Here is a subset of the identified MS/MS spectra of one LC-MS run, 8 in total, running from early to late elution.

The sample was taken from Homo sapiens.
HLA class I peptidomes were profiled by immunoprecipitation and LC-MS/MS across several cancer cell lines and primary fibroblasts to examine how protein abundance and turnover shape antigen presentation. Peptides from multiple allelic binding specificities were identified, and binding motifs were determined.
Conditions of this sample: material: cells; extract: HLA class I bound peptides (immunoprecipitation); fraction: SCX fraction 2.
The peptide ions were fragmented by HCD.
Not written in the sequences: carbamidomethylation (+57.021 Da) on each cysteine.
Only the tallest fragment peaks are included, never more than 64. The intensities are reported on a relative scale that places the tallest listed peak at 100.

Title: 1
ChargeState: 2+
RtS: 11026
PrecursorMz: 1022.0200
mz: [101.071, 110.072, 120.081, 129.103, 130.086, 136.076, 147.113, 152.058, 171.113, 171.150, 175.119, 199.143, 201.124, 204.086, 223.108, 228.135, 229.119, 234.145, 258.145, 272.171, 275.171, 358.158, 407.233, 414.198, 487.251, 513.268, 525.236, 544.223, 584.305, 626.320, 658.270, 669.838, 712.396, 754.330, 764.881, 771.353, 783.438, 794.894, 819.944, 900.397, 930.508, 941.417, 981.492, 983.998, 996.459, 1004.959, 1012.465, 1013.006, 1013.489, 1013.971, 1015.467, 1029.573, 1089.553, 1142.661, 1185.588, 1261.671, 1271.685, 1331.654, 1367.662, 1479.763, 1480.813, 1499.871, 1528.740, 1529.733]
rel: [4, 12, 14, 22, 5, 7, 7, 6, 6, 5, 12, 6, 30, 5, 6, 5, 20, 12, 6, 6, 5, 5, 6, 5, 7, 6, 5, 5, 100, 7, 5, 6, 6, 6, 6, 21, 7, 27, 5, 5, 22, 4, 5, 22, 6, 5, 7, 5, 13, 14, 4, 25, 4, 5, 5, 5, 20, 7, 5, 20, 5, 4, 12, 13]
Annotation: y1 +K 147.113 | y2 +Q 275.171 | y4 +PD 487.251 | y5 +P 584.305 | y6 +K 712.396 | y7 +A 783.438 | y8 +F 930.508 | y9 +V 1029.573 | y10 +I 1142.661 | b2 +DL 229.119 | b3 +E 358.158 | b5 +GE 544.223 | b6 +N 658.270 | b7 +I 771.353 | b8 +E 900.397 | b9 +I 1013.489 | y1-H2O 129.103 | y1-NH3 130.086 | y2-NH3 258.145 | y13-H2O 1480.813 | b7-NH3 754.330 | b9-NH3 996.459 | a2 201.124 | p-NH3²⁺ 1013.006 | int NI 228.135 | int GENI 414.198 | Imm-Q 101.071 | Imm-F 120.081
Best candidate: DLEGENIEIVFAKPPDQK isolated at M+1, probability 90%
Bonds covered: 14 of 17

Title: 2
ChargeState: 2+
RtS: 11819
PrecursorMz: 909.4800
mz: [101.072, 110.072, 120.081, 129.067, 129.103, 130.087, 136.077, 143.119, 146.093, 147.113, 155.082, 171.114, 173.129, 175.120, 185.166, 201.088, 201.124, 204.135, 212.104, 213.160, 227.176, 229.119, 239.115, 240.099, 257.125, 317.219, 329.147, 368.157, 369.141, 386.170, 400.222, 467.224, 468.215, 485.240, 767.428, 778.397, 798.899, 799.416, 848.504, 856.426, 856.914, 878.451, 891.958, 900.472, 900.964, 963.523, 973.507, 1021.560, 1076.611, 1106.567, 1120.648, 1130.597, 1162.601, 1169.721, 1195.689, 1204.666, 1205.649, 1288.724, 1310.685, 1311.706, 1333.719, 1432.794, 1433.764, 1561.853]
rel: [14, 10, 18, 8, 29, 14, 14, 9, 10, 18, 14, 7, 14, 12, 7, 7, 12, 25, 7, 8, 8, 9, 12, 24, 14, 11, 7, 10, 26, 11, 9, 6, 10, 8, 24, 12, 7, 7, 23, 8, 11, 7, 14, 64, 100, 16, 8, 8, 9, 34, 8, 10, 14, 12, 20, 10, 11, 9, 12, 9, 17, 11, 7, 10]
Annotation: y1 +K 147.113 | y2 +G 204.135 | y3 +L 317.219 | y7 848.504 | y8 +D 963.523 | y9 +L 1076.611 | y10 +Q 1204.666 | y11 +E 1333.719 | y12 +V 1432.794 | y13 +E 1561.853 | b2 +QQ 257.125 | b3 +E 386.170 | b4 +V 485.240 | y1-H2O 129.103 | y1-NH3 130.087 | b2-H2O 239.115 | b2-NH3 240.099 | b3-H2O 368.157 | b3-NH3 369.141 | b4-H2O 467.224 | b4-NH3 468.215 | b13-H2O²⁺ 798.899 | a1 101.072 | p-H2O²⁺ 900.472 | p-NH3²⁺ 900.964 | int LG-CO 143.119 | int LG 171.114 | int EV-CO 201.124 | int LL 227.176 | int EV 229.119 | Imm-F 120.081
Best candidate: QQEVEQLDFRDLLGK, probability 90%
Bonds covered: 10 of 14

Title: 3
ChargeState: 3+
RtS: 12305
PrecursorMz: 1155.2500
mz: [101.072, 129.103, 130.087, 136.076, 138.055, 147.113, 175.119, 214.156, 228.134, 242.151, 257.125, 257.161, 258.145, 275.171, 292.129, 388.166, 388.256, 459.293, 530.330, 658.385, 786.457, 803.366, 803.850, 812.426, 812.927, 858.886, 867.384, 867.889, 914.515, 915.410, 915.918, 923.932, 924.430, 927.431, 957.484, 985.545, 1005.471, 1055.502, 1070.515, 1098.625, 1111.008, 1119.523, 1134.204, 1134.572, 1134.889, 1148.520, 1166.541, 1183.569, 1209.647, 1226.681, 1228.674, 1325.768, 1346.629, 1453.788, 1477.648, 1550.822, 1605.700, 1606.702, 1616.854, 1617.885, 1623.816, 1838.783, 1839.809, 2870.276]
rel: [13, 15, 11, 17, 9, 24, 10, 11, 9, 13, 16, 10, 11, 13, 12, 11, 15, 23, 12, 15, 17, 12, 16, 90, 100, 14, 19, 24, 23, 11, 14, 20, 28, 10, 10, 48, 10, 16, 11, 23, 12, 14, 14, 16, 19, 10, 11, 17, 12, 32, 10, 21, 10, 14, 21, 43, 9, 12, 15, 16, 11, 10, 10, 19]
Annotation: y1 +K 147.113 | y2 +Q 275.171 | y3 +L 388.256 | y4 +A 459.293 | y5 +A 530.330 | y6 +Q 658.385 | y7 +Q 786.457 | y8 +Q 914.515 | y9 +A 985.545 | y10 +L 1098.625 | y11 +Q 1226.681 | y12 +V 1325.768 | y13 +Q 1453.788 | y14 +Y 1616.854 | b2 +QL 242.151 | b7 927.431 | b8 +Q 1055.502 | b9 +Q 1183.569 | b10 +Y 1346.629 | b11 +M 1477.648 | b12 +Q 1605.700 | b12²⁺ 803.366 | b13²⁺ +Q 867.384 | b14²⁺ +L 923.932 | b15²⁺ +Y 1005.471 | y1-H2O 129.103 | y1-NH3 130.087 | y2-H2O 257.161 | y2-NH3 258.145 | y11-NH3 1209.647 | b9-NH3 1166.541 | b13-NH3²⁺ 858.886 | b14-NH3²⁺ 915.410 | a1 101.072 | a2 214.156 | int QV 228.134 | int QQ 257.125 | int YQ 292.129 | int MQQ 388.166 | Imm-Y 136.076 | b13²⁺ isotope 867.889 | b14-NH3²⁺ isotope 915.918 | b14²⁺ isotope 924.430 | b12 isotope 1606.702
Best candidate: QLQEQHYQQYMQQLYQVQLAQQQAALQK isolated at M+1, probability 85%
Bonds covered: 22 of 27

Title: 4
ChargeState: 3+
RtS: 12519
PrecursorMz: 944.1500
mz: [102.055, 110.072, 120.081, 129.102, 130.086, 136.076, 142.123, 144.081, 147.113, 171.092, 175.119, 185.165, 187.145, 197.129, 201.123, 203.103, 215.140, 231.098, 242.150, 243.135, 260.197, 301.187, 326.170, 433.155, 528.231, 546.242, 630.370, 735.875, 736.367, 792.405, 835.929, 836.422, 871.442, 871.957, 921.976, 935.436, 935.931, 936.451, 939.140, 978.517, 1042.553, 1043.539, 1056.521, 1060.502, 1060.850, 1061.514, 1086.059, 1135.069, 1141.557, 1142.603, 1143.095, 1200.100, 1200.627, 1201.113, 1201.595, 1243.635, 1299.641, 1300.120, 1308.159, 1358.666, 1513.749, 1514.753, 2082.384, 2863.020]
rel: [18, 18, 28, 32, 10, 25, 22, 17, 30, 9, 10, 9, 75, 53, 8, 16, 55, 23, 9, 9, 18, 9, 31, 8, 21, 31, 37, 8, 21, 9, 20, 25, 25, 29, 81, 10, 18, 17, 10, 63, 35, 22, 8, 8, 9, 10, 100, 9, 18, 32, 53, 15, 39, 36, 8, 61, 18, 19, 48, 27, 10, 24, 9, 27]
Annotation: y1 +K 147.113 | y2 +L 260.197 | y3²⁺ +L 187.145 | y5 +PC 630.370 | y13²⁺ 735.875 | y14²⁺ +I 792.405 | y15²⁺ +S 835.929 | y16²⁺ +A 871.442 | y17²⁺ +T 921.976 | y18²⁺ +L 978.517 | y19²⁺ +Q 1042.553 | y20²⁺ +S 1086.059 | y21²⁺ +L 1142.603 | y22²⁺ +D 1200.100 | y23²⁺ +S 1243.635 | y24²⁺ +E 1308.159 | y25²⁺ +T 1358.666 | b2 +IT 215.140 | b5 +ESD 546.242 | y1-H2O 129.102 | y1-NH3 130.086 | y24-NH3²⁺ 1299.641 | b2-H2O 197.129 | b3-H2O 326.170 | b5-H2O 528.231 | b11-H2O 1141.557 | int LS 201.123 | int TE-CO 203.103 | int TE 231.098 | int QL 242.150 | int TESD 433.155 | Imm-E 102.055 | y21²⁺ isotope 1143.095
Best candidate: ITESDLSQLTASIRAPSGNEEPCLLK isolated at M+1, probability 90%
Bonds covered: 17 of 25

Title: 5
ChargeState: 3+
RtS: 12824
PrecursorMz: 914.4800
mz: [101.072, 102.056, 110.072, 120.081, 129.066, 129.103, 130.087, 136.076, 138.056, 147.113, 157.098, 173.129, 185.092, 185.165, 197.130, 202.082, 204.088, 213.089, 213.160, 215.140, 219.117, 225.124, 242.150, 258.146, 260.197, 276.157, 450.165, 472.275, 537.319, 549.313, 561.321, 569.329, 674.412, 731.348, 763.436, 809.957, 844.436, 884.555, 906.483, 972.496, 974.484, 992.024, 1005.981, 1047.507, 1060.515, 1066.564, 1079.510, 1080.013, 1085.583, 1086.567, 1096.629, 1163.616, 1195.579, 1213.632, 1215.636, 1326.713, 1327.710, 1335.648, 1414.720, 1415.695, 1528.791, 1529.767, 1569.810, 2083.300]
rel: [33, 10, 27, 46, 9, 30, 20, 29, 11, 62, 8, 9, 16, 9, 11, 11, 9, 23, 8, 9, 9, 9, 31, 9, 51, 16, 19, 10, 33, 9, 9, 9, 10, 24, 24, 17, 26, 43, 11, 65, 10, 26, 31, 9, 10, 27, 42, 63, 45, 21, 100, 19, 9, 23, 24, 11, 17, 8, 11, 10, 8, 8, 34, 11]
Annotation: y1 +K 147.113 | y2 +E 276.157 | y5 +ATL 561.321 | y6 +L 674.412 | y8 +PL 884.555 | y10 +PD 1096.629 | y12 +TE 1326.713 | b6 731.348 | b7 +L 844.436 | b8 +Q 972.496 | b9 +I 1085.583 | b10 +Q 1213.632 | b12 +NS 1414.720 | y1-H2O 129.103 | y1-NH3 130.087 | y2-H2O 258.146 | y4-H2O 472.275 | a2 173.129 | Imm-Q 101.072 | Imm-E 102.056 | y12 isotope 1327.710
Best candidate: LSRDQMLQIQNSTEPDPLLATLEK isolated at M+1, probability 85%
Bonds covered: 12 of 23

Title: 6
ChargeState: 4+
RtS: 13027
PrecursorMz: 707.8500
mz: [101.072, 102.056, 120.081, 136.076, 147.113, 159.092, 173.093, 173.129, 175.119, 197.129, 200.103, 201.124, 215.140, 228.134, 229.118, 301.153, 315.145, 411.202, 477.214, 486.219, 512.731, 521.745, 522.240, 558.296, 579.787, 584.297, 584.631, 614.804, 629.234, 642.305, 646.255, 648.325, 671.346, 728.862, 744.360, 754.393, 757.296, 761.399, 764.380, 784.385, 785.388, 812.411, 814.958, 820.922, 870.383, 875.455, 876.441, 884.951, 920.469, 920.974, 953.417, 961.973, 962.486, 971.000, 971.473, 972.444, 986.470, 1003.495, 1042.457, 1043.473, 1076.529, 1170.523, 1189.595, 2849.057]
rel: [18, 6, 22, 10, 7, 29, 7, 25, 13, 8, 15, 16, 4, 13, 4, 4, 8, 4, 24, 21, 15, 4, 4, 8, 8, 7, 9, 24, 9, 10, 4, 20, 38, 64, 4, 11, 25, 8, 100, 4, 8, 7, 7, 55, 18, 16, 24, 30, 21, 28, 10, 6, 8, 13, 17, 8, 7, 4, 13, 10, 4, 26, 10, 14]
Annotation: y1 +R 175.119 | y5 558.296 | y7 +GE 744.360 | y12²⁺ 614.804 | y13²⁺ +L 671.346 | y14²⁺ +D 728.862 | y15²⁺ +A 764.380 | y16²⁺ +L 820.922 | y17²⁺ +Q 884.951 | y18²⁺ +A 920.469 | y19²⁺ +T 971.000 | b5 646.255 | y16-NH3²⁺ 812.411 | y17-NH3²⁺ 876.441 | y19-NH3²⁺ 962.486 | y23-H2O²⁺ 1189.595 | b5-NH3 629.234 | b6-NH3 757.296 | b7-NH3 870.383 | b8-NH3²⁺ 486.219 | b9-NH3 1042.457 | b10-NH3 1170.523 | b11-NH3²⁺ 642.305 | int TA 173.093 | int LT-H2O 197.129 | int AQ 200.103 | int DL-CO 201.124 | int LT 215.140 | int DL 229.118 | int TAQ 301.153 | Imm-Q 101.072 | Imm-E 102.056 | y18²⁺ isotope 920.974
Best candidate: CDRVDQLTAQLADLAARGEGESPQAR isolated at M+1, probability 90%
Bonds covered: 12 of 25

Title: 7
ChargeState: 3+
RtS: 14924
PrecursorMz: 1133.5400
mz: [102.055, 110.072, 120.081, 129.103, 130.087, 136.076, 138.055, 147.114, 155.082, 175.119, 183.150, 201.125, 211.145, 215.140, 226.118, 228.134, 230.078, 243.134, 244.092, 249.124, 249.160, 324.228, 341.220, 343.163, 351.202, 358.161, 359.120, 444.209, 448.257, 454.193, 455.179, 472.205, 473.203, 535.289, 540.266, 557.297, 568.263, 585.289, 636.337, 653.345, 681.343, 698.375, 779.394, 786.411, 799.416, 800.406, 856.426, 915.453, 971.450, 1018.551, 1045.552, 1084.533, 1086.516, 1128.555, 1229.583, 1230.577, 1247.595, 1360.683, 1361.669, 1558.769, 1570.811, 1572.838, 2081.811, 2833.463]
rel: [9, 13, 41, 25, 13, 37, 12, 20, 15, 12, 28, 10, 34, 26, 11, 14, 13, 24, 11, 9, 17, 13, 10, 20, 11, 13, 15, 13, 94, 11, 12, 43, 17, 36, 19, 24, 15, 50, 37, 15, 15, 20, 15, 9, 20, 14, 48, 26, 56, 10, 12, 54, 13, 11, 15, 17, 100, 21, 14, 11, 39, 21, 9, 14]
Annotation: y1 +K 147.114 | y3 +GF 351.202 | y4 +P 448.257 | y5 +S 535.289 | y6 +T 636.337 | y8 +GY 856.426 | y9 +D 971.450 | y10 +L 1084.533 | y11 +Y 1247.595 | y12 +I 1360.683 | y14 +PL 1570.811 | b3 +EDN 359.120 | b4 +L 472.205 | b5 +I 585.289 | y1-H2O 129.103 | y1-NH3 130.087 | y11-H2O 1229.583 | y11-NH3 1230.577 | b4-H2O 454.193 | b4-NH3 455.179 | b5-NH3 568.263 | b8-NH3 915.453 | a1 102.055 | a4 444.209 | a5 557.297 | int PG 155.082 | int PL-CO 183.150 | int PL 211.145 | int IT 215.140 | int NL 228.134 | int DN 230.078 | int TF 249.124 | int PLI 324.228 | int NLI 341.220 | int DNL 343.163 | Imm-F 120.081 | Imm-Y 136.076
Best candidate: EDNLITFVCETATSSCPLIYLDGYTSPGFK, probability 90%
Bonds covered: 14 of 29

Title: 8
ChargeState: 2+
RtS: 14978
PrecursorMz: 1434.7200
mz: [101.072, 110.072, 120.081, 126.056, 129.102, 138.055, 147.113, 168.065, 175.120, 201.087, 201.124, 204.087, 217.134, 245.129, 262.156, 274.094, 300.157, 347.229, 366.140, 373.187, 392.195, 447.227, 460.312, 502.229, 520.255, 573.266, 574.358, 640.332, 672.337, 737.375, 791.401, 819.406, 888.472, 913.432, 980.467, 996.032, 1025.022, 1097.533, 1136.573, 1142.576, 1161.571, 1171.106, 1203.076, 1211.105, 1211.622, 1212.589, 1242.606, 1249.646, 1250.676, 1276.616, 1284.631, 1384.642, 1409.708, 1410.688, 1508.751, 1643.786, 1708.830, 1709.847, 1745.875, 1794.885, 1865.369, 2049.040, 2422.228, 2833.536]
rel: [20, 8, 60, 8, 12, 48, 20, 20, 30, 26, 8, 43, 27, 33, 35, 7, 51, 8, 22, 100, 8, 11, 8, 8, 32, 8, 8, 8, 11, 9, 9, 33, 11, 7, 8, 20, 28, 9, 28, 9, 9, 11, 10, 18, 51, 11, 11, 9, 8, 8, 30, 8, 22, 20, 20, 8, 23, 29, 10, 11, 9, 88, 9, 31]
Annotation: y1 +K 147.113 | y3 +TV 347.229 | y4 +L 460.312 | y5 +N 574.358 | y8 +DQA 888.472 | y10 +TF 1136.573 | y12 +CI 1409.708 | y13 +V 1508.751 | y15 +AE 1708.830 | y19 2049.040 | y19²⁺ 1025.022 | y22²⁺ +PFQ 1211.105 | y23²⁺ +F 1284.631 | b2 +EA 201.087 | b3 +V 300.157 | b4 +F 447.227 | b7 +PFQ 819.406 | y1-H2O 129.102 | b12-H2O 1212.589 | int PFQ 373.187 | int FPF 392.195 | int EVCI 502.229 | int FPFQ 520.255 | Imm-Q 101.072 | Imm-F 120.081 | y15 isotope 1709.847
Best candidate: EAVFPFQPGSVAEVCITFDQANLTVK isolated at M+1, probability 90%
Bonds covered: 13 of 25